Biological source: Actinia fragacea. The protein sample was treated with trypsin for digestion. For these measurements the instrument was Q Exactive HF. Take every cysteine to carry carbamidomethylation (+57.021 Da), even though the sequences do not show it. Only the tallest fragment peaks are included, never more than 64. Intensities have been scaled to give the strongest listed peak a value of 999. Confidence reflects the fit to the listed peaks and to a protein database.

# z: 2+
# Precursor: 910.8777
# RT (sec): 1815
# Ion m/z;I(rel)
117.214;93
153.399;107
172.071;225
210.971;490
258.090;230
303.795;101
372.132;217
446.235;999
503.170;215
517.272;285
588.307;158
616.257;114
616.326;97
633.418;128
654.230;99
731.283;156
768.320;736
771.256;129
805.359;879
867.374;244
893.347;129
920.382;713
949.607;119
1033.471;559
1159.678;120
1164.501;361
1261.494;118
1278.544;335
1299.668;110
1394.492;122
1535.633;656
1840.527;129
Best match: NGNPCNMIDGCAAPSSR
Confidence: 0.99
Modified residues: only the fixed ones; Chemical formula: C69H113N25O27S3; Theoretical neutral mass: 1819.7400 Da; Mass error: +0.5 ppm; Intensity explained: 76%; Cleavages seen: 10 of 16; Precursor neutral mass: 1819.741 Da
Matched peaks:
y4	446.235
y5	517.272
y6	588.307
y8	805.359
y9	920.382
y10	1033.471
y11	1164.501
y12	1278.544
y14	1535.633
y14++	768.320
b2	172.071
b7-NH3	771.256
int. PC	258.090
int. NPC	372.132
int. PCNM	503.170
int. PCNMI	616.257
int. PCNMID	731.283